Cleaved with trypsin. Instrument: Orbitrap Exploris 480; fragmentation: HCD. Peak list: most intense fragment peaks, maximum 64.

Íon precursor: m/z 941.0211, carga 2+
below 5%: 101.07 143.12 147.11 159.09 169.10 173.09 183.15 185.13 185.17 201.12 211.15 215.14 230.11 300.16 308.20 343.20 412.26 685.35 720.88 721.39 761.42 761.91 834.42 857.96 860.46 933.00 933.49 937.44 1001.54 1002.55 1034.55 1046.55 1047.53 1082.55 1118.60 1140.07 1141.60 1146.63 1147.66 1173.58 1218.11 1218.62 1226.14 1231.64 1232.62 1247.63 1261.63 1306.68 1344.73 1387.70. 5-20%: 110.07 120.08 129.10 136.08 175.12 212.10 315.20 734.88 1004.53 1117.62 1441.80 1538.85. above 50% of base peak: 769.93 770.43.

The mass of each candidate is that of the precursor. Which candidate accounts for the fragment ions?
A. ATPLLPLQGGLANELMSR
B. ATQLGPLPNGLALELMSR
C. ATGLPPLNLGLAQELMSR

(C)
Matched b and y ions stand at 4 for A, 2 for B and 13 for C.

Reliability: high
Fragment ions: imm(Q) at 101.07, b2 at 173.09, y1 at 175.12, b3-18 at 212.10, b3 at 230.11, int. LPP at 308.20, a4 at 315.20, b4 at 343.20, y13^2 at 721.39, y14-17^2 at 761.42, y14^2 at 769.93, y14^2 M+1 at 770.43, y7 at 834.42, y9 at 1004.53, y10 at 1117.62, y11 at 1231.64, y12 at 1344.73, y13 at 1441.80, y14 at 1538.85